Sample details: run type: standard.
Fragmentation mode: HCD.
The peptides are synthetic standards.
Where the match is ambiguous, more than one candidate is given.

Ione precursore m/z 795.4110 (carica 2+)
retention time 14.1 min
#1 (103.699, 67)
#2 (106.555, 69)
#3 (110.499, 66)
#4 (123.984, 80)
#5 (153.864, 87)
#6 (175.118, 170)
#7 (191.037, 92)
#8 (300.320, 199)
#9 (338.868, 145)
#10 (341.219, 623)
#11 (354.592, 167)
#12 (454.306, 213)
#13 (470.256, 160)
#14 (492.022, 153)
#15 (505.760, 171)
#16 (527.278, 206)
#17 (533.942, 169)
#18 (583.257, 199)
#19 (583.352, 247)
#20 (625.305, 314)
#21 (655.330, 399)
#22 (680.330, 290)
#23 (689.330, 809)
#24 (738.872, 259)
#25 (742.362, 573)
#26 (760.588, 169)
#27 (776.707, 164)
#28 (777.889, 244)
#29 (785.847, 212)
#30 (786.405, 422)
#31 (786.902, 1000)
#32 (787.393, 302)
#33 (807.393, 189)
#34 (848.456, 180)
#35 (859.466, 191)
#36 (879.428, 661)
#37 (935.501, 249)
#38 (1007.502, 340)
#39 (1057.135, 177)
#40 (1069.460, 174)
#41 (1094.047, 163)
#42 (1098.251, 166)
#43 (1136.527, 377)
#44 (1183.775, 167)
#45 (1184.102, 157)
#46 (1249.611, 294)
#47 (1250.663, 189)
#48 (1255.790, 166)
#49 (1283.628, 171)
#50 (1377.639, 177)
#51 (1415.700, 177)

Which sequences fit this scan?
IVQIEQHSGASQHR
Confidence: confident
Lower-ranked matches: n/a

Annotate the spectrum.
175.118 -> y1 +R; 527.278 -> y4 +SQH; 655.330 -> y6 +GA; 742.362 -> y7 +S; 879.428 -> y8 +H; 1136.527 -> y10 +EQ; 1249.611 -> y11 +I; 625.305 -> y11^2; 1377.639 -> y12 +Q; 689.330 -> y12^2; 738.872 -> y13^2 +V; 341.219 -> b3 +IVQ; 454.306 -> b4 +I; 583.352 -> b5 +E; 848.456 -> b7 +QH; 935.501 -> b8 +S; 1415.700 -> b13; 680.330 -> y12-H2O^2; 786.405 -> precursor-H2O^2; 786.902 -> precursor-NH3^2

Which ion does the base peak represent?
The peak at m/z 786.902 belongs to precursor-NH3^2, i.e. the whole peptide after loss of ammonia.

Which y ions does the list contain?
y1, y4, y6, y7, y8, y10, y11, y12 and y13.

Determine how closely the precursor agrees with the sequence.
Theoretical m/z 795.4108; mass error +0.3 ppm.

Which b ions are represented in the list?
b3, b4, b5, b7, b8 and b13.